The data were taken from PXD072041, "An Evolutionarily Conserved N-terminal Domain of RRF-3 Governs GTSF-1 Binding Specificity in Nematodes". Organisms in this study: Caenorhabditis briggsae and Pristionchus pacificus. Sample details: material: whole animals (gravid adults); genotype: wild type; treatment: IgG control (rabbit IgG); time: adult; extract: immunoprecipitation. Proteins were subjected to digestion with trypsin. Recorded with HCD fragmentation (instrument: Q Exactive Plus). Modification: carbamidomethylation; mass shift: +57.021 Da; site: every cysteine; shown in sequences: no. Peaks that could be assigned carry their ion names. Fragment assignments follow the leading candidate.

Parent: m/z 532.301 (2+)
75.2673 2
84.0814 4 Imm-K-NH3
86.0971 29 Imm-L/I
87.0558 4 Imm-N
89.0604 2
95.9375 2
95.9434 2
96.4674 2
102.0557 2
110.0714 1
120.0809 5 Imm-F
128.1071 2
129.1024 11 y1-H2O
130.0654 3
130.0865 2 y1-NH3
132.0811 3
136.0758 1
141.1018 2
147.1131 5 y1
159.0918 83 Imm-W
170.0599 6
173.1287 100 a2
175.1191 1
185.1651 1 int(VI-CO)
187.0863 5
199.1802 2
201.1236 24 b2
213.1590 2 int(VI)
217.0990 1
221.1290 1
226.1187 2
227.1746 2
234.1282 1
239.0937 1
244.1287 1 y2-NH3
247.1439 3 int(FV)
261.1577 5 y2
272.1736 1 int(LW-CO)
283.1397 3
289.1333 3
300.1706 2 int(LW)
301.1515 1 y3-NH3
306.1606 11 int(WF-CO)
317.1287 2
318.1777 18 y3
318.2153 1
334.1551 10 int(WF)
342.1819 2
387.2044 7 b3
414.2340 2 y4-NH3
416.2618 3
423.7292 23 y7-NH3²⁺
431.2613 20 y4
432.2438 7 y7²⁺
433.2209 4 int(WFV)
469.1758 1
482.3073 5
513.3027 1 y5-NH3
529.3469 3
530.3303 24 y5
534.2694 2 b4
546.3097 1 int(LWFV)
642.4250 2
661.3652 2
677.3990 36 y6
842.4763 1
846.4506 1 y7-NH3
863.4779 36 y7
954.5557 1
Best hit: SLWFVIGNK
Probability correct: 0.99
Elemental formula: C52H78N12O12
Intensity explained: 87%
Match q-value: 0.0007
Protein match: Endoplasmic reticulum-Golgi intermediate compartment protein 3 (WBGene00113262, A0A2A6BET3)
Taxon: Pristionchus pacificus
Order not shown by the fragments: S1-L2